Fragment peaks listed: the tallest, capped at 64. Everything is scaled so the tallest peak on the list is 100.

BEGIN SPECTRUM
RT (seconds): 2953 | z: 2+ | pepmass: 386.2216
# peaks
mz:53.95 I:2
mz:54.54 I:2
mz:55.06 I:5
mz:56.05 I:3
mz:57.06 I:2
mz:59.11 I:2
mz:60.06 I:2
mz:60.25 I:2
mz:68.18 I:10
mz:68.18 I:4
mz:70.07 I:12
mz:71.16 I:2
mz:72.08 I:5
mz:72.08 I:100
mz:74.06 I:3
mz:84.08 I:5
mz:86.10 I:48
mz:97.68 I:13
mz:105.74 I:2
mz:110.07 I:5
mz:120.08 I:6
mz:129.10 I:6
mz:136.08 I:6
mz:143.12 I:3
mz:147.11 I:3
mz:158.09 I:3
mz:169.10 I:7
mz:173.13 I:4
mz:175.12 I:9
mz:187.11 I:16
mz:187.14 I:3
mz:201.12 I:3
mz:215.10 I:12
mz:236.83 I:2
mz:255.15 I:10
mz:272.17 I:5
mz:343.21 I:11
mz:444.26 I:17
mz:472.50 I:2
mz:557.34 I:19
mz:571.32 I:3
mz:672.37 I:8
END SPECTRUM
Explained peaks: 175.12: y1, 272.17: y2, 343.21: y3, 444.26: y4, 557.34: y5, 672.37: y6, 215.10: b2, 158.09: y1-17, 255.15: y2-17, 187.11: a2, 169.10: int(AP), 70.07: immonium P, 72.08: immonium V, 74.06: immonium T, 86.10: immonium L/I
Suggested sequence: VDLTAPR
Conf.: 99%
Modified residues: none
Elemental formula: C33H58N10O11
Calculated monoisotopic mass: 770.4287 Da
Intensity explained: 72%
Cleavages seen: 6 of 6
Protein match: Uncharacterized protein (LtaPh_3007100, A0A640KT46)
Position in protein: 235-241
Protein's organism: Leishmania tarentolae
Order not shown by the fragments: none

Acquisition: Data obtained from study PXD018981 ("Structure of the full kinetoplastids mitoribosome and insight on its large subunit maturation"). The study covers Leishmania tarentolae and Trypanosoma cruzi cruzi. Proteins were proteolysed with trypsin. MS instrument: Q Exactive | fragmentation: HCD.